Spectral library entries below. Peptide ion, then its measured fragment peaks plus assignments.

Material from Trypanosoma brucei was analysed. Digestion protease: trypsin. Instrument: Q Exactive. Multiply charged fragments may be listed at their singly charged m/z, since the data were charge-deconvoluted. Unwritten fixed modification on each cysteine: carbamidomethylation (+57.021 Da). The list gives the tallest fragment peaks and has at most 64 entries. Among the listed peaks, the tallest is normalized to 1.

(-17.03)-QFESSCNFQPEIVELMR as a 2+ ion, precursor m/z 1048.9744
101.072;0.03 = imm(Q)
102.056;0.01 = imm(E)
110.072;0.02
111.334;0.01
120.081;0.12 = imm(F)
129.103;0.07
136.076;0.08
155.082;0.02
159.091;0.02
169.098;0.01
175.119;0.16 = y1
182.852;0.01
197.129;0.07
198.249;0.01
201.124;0.01 = internal-VE-CO
212.165;0.02
215.140;0.02 = internal-EI-CO
217.082;0.02 = internal-ES
226.085;0.01
227.102;0.03 = internal-PE
228.134;0.03
229.117;0.03 = internal-VE
231.113;0.05 = a2
243.135;0.02 = internal-EI
259.110;0.05 = b2
275.082;0.01 = internal-CN
306.159;0.04 = y2
342.430;0.02
355.195;0.01
373.419;0.01
388.151;0.12 = b3
419.243;0.06 = y3
422.150;0.02 = internal-CNF
447.185;0.02 = a4
475.183;0.09 = b4
509.176;0.02
525.787;0.02
526.197;0.02
544.204;0.06 = b5-H2O
548.290;0.14 = y4
647.353;0.11 = y5
668.317;0.02
681.378;0.01 = internal-PEIVEL
683.393;0.02
760.437;0.03 = y6
784.388;0.02
787.834;0.02
922.488;0.02
969.510;0.02 = y8-NH3
983.347;0.13 = b8
986.536;1.00 = y8
998.516;0.02
1097.568;0.04 = y9-NH3
1114.592;0.22 = y9
1261.645;0.08 = y10
1375.704;0.02 = y11
1533.760;0.03
1643.310;0.02
1978.877;0.02
Probability: 0.99

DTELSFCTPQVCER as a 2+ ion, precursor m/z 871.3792
102.056;0.11 = imm(E)
110.072;0.09
120.081;0.33 = imm(F)
129.103;0.19
130.087;0.07
136.076;0.11
138.056;0.27
147.113;0.09
168.066;0.15
169.134;0.12
175.120;0.20 = y1
183.150;0.58
199.072;0.22 = b2-H2O
201.125;0.07 = internal-LS
204.087;0.20
211.145;0.26
217.083;0.13 = b2
217.138;0.12
219.150;0.20
226.120;0.08 = internal-PQ
227.105;0.06
247.146;0.07
255.147;0.09
258.147;0.07
298.179;0.11
300.158;0.07
328.115;0.38 = b3-H2O
346.125;0.27 = b3
355.164;0.06
360.140;0.10
381.215;0.07
389.186;0.09
426.201;0.08
459.210;0.09 = b4
464.192;0.18 = y3
468.246;0.12
528.228;0.10 = b5-H2O
563.265;0.06 = y4
650.326;0.07
694.302;0.07
715.849;0.11
716.361;0.10
744.693;0.14
758.375;0.07
774.479;0.16
788.374;0.82 = y6
816.401;0.07
822.368;0.13
831.488;0.08
843.827;0.08
845.393;0.06
889.422;0.33 = y7
921.429;0.09
1020.491;0.18
1049.451;0.54 = y8
1133.558;0.13
1196.521;0.56 = y9
1204.612;0.18
1220.556;0.26
1283.554;1.00 = y10
1396.639;0.11 = y11
1476.679;0.09
1494.693;0.41
1676.919;0.20
Probability: 0.99

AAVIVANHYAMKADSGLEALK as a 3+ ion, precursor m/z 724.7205
101.072;0.21
102.056;0.16 = imm(E)
104.054;0.12 = imm(M)
110.072;0.57 = imm(H)
115.087;0.16 = a2
120.081;0.20
129.103;0.66 = y1-H2O
130.087;0.16 = y1-NH3
136.076;0.26 = imm(Y)
143.082;0.23 = b2
147.113;0.32 = y1
159.092;0.09
171.113;0.10 = internal-AV
175.120;0.18
185.165;0.29 = internal-VI-CO
187.072;0.09 = internal-AD
197.129;0.30
201.124;0.10
213.160;0.18 = internal-VI
215.139;0.31
216.098;0.09
225.123;0.12
242.150;0.63 = b3
260.198;0.09 = y2
331.235;0.10 = y3
333.177;0.10
340.151;0.21
355.235;0.20 = b4
358.163;0.09
411.189;0.22
429.199;0.12
469.326;0.08
497.320;0.29
528.268;0.10
622.291;0.10
634.380;0.40
651.406;0.15
717.419;0.15 = y7
762.438;0.34
815.420;0.09 = y8-NH3
822.404;0.44
863.487;0.10
900.441;0.11
903.473;0.31 = y9
907.451;0.11
921.471;0.54 = b18²⁺
1020.540;0.12
1031.578;0.08 = y10
1039.456;0.17
1093.581;0.15
1133.541;0.08
1170.572;0.20
1176.519;0.43
1233.658;0.11 = y12
1362.702;0.08
1430.709;0.12
1446.719;0.56
1491.762;0.14
1509.758;0.09
1533.771;0.16 = y14
1718.866;0.60 = y16
1817.922;1.00 = y17
1931.018;0.78 = y18
1959.991;0.12
Probability: 0.99

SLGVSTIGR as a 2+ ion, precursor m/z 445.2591
101.072;0.01
102.056;0.01
104.053;0.02
110.072;0.02
112.087;0.01 = imm(R-NH3)
120.081;0.06
127.087;0.02
128.107;0.02
129.102;0.14 = internal-GV-CO
130.086;0.03
136.076;0.03
147.113;0.04
149.045;0.04
155.082;0.01
157.097;0.01 = internal-GV
158.092;0.02 = y1-NH3
167.056;0.13
171.113;0.01 = internal-LG
173.129;0.86 = a2
175.091;0.02
175.119;0.12 = y1
183.113;0.08 = b2-H2O
187.144;0.03 = internal-TI-CO
201.124;0.23 = b2
215.114;0.02 = y2-NH3
215.139;0.01 = internal-TI
223.064;0.02
225.043;0.04
232.141;0.03 = y2
246.134;0.02
254.149;0.06 = internal-TIG-H2O
258.145;0.17 = b3
272.159;0.02 = internal-TIG
274.188;0.02
324.986;0.02
327.166;0.02
328.199;0.02 = y3-NH3
329.219;0.04
341.017;0.06
342.997;0.04
345.224;0.03 = y3
359.028;0.67
359.239;0.01
426.236;0.01 = b5-H2O
429.087;0.02
430.277;0.02
487.299;0.17
516.283;0.01 = y5-NH3
533.306;0.42 = y5
534.765;0.01
596.353;0.02
603.284;0.01
613.376;0.03
618.339;0.12
620.313;0.03
632.375;0.08 = y6
654.359;0.01
671.385;0.02 = y7-H2O
672.369;0.05 = y7-NH3
689.391;1.00 = y7
726.459;0.01
776.408;0.27
812.461;0.02
935.467;0.03
Probability: 0.99

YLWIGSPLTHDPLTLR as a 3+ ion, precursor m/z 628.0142
102.055;0.09
110.072;0.06 = imm(H)
120.081;0.28
127.087;0.17
129.103;0.16
130.065;0.11
130.086;0.08
132.081;0.09
133.044;0.11
136.076;0.99 = imm(Y)
147.113;0.09
159.092;0.89 = imm(W)
170.060;0.08
175.119;0.31 = y1
183.149;0.09 = internal-PL-CO
185.165;0.09
187.087;0.10
200.140;0.22
201.124;0.06
211.144;0.07 = internal-PL
228.135;0.10
249.160;0.74 = a2
255.149;0.10
258.160;0.08
272.176;0.44 = internal-LW-CO
274.118;0.07
277.154;0.25 = b2
283.143;0.07
286.155;0.09
300.170;0.14 = internal-LW
302.114;0.09
339.165;0.07
361.200;0.07
401.185;0.12
448.231;0.33
463.235;0.12 = b3
476.766;0.11 = y8²⁺
530.294;0.08
561.316;0.54
564.278;0.11 = internal-PLTHD
599.388;1.00 = y5
649.327;0.06
660.384;0.29
672.311;0.13
714.414;0.19 = y6
761.397;0.08
804.455;0.10
820.413;0.30
851.471;0.29 = y7
907.450;0.20
913.424;0.08
952.525;0.23 = y8
1026.503;0.09
1144.642;0.08 = y10-H2O
1162.661;0.80 = y10
1163.651;0.07
1249.695;0.16 = y11
1288.711;0.21 = y12-H2O
1306.714;0.73 = y12
1306.724;0.09
1307.696;0.06
1419.802;0.48 = y13
1588.848;0.13 = y14-NH3
1605.877;0.32 = y14
Probability: 0.99